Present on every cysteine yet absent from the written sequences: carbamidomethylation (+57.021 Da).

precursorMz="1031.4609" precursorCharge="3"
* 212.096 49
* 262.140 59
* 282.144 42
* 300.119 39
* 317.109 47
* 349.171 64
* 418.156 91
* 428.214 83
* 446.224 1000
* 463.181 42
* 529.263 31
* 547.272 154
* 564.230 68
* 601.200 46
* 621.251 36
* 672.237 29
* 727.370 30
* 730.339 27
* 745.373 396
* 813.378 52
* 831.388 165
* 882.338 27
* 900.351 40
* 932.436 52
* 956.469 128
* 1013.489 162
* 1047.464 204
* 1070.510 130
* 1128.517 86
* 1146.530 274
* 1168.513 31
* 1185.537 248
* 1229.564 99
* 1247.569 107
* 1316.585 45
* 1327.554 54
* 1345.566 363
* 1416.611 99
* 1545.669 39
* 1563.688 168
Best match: TPSYDGPITDVTSNDLACN[Deamidated]GGPNPTTPSDK
Match probability: 0.99
Not ruled out: none close
PTMs: deamidation on N19
Elemental formula: C128H198N34O53S
Backbone bonds with an ion: 19 of 29
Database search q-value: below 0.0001
Protein's organism: Sordaria macrospora
Assigned peaks:
  262.14 y2
  349.17 y3
  446.22 y4
  547.27 y5
  745.37 y7
  956.47 y9
  1013.49 y10
  1070.51 y11
  1185.54 y12
  1345.57 y13
  1416.61 y14
  564.23 b5
  621.25 b6
  831.39 b8
  932.44 b9
  1047.46 b10
  1146.53 b11
  1247.57 b12
  1563.69 b15
  428.21 y4-H2O
  529.26 y5-H2O
  1168.51 y12-NH3
  1327.55 y13-H2O
  813.38 b8-H2O
  1128.52 b11-H2O
  1229.56 b12-H2O
  1545.67 b15-H2O
  300.12 PSD internal
  317.11 SND internal
  418.16 TSND internal
  463.18 PSYD internal

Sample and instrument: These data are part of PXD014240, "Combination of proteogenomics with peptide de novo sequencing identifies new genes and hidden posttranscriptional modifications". The analysed material came from Sordaria macrospora. The digestion used trypsin.